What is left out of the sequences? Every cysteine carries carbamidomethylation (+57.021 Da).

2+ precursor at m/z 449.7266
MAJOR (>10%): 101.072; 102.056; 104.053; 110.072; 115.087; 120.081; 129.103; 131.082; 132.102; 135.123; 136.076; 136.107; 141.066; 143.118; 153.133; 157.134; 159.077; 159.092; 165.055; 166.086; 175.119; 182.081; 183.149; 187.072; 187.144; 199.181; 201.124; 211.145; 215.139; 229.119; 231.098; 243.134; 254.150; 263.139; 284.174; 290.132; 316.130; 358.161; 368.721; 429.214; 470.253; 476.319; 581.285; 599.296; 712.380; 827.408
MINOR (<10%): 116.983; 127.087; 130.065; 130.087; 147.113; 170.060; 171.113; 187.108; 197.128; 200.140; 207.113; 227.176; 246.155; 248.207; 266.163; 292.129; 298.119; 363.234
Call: ADLEWMK(+6)
How sure: confident, 99%
Elemental formula: C34[13C]6H61N9O12S
Calculated mass: 897.4362 Da
Mass error: +2.8 ppm
Cleavages seen: 6 of 6
Taxon: Mus musculus
Order not shown by the fragments: none
Peak annotations: 135.123 (y(1)-H2O), 159.092 (imm(W)), 284.174 (y(2)), 159.077 (a(2)), 153.133 (y(1)), 470.253 (y(3)), 187.072 (b(2)), 599.296 (y(4)), 712.380 (y(5)), 136.107 (y(1)-NH3), 429.214 (internal-LEW), 358.161 (internal-DLE), 827.408 (y(6)), 581.285 (y(4)-H2O), 104.053 (imm(M)), 102.056 (imm(E)), 266.163 (y(2)-H2O)

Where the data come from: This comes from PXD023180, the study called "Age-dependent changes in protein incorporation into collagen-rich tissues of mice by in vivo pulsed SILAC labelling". Sampled organism(s): Mus musculus. Recorded for this sample: treatment: pulsed SILAC heavy lysine diet. Protein cleavage by trypsin. The method of fragmentation was HCD.